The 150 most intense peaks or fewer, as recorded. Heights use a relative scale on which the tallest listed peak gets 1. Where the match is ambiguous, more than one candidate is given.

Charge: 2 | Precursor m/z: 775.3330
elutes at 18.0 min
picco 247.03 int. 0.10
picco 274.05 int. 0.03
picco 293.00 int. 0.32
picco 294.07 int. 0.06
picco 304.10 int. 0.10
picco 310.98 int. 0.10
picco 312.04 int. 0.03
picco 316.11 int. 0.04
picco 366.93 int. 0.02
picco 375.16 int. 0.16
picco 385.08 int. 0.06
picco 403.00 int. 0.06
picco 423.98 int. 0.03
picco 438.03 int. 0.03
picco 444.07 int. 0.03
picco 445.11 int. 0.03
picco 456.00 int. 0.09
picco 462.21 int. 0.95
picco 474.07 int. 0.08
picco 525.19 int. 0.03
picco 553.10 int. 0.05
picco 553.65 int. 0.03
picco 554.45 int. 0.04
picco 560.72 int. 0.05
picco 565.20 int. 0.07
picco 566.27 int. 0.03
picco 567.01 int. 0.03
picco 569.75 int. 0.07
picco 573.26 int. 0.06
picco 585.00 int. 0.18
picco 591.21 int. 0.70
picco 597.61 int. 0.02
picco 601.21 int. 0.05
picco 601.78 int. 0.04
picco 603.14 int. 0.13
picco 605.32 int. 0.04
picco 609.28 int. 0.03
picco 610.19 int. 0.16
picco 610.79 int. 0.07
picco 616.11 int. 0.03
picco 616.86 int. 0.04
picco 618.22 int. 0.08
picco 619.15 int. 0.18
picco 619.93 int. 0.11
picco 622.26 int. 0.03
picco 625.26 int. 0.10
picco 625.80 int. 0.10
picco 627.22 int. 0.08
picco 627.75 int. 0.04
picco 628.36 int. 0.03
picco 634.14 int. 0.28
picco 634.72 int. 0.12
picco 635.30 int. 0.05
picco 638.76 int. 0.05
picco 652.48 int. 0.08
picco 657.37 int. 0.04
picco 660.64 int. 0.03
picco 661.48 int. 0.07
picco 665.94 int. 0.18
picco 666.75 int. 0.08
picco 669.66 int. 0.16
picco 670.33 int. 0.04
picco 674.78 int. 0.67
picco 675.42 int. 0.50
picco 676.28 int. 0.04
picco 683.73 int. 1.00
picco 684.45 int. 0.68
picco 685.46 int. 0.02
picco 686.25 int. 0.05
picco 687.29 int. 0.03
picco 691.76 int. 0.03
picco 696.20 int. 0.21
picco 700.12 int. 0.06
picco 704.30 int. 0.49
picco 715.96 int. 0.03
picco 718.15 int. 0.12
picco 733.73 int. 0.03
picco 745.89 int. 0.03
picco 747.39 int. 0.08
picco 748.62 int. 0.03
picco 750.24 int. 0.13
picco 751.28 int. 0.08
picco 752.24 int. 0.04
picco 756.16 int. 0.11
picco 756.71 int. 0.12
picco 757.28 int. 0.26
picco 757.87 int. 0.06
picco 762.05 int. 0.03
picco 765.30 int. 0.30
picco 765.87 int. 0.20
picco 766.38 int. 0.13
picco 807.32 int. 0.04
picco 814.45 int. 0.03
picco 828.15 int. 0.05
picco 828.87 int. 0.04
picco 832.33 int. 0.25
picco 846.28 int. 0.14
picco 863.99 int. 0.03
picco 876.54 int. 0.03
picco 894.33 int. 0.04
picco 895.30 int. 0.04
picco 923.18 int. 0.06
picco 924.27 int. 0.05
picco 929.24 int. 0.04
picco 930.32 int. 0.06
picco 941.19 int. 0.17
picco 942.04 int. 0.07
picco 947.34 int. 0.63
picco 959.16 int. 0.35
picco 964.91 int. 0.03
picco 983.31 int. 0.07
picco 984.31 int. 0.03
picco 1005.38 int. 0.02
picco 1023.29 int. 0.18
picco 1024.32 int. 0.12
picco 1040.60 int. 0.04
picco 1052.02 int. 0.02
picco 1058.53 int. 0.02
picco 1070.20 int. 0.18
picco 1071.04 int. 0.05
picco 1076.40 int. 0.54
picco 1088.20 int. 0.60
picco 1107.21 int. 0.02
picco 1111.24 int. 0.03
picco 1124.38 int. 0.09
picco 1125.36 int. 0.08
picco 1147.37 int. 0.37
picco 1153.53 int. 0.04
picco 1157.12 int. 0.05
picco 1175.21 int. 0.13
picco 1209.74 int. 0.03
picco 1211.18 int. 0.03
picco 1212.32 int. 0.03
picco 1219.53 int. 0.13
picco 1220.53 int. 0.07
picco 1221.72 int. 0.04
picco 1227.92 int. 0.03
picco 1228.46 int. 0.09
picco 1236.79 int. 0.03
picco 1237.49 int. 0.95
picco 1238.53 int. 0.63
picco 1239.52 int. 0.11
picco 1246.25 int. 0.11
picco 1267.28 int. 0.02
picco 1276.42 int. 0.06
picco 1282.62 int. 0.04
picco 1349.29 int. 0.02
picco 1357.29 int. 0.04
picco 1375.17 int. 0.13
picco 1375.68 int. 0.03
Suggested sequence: SADEAEDQLESAER
P(correct): 0.99
Competing matches: none in contention
Modified residues: none; Elemental formula: C60H96N18O30; Calculated mass: 1548.6540 Da; Backbone bonds with an ion: 11 of 13; Protein: Biotin carboxylase (acc, Q9HPP8); Protein positions: 174-187; Protein's organism: Halobacterium salinarum; Neutral mass: 1548.651 Da; Order not shown by the fragments: S1-A2, E13-R14
Peak labels: 274.05 [b3], 304.10 [y2], 375.16 [y3], 385.08 [b4-H2O], 403.00 [b4], 445.11 [y4-NH3], 456.00 [b5-H2O], 462.21 [y4], 474.07 [b5], 591.21 [y5], 603.14 [b6], 686.25 [y6-H2O], 696.20 [y12^2], 700.12 [b7-H2O], 704.30 [y6], 718.15 [b7], 828.15 [b8-H2O], 832.33 [y7], 846.28 [b8], 930.32 [y8-NH3], 947.34 [y8], 1076.40 [y9], 1147.37 [y10], 1228.46 [b12-H2O], 1276.42 [y11]

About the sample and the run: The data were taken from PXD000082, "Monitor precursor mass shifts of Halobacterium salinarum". The study's record names Halobacterium salinarum and Homo sapiens. Experimental condition: strain: NRC-1; material: gas vesicle-depleted cell lysate; medium: complex Halobacterium medium with trace metals (CM+). The digest was prepared with trypsin. Fragmentation by CID; spectra measured on LTQ Orbitrap. Expect fragment mass errors of up to 0.5 m/z.